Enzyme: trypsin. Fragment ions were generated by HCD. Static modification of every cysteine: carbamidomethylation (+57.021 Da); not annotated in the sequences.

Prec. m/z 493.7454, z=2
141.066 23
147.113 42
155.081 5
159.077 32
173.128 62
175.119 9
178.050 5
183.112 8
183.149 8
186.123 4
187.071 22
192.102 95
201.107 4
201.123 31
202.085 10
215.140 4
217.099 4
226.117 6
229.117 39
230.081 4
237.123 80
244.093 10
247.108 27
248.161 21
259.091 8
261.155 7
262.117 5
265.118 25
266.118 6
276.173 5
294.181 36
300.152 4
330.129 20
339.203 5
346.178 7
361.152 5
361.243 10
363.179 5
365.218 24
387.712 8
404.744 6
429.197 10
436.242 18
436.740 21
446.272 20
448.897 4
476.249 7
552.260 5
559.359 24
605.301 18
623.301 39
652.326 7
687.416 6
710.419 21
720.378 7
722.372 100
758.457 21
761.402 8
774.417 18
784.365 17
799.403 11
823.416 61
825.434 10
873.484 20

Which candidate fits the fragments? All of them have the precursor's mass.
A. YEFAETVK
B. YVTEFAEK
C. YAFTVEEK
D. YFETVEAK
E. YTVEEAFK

Candidate E, YTVEEAFK. A count of matched b and y ions gives 2 for A, 3 for B, 2 for C, 2 for D and 7 for E.

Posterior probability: 0.99
Peak identities:
147.113 y1 +K
294.181 y2 +F
365.218 y3 +A
623.301 y5 +EE
722.372 y6 +V
823.416 y7 +T
265.118 b2 +YT
276.173 y2-H2O
476.249 y4-H2O
247.108 b2-H2O
346.178 b3-H2O
237.123 a2
330.129 int. EEA
429.197 int. VEEA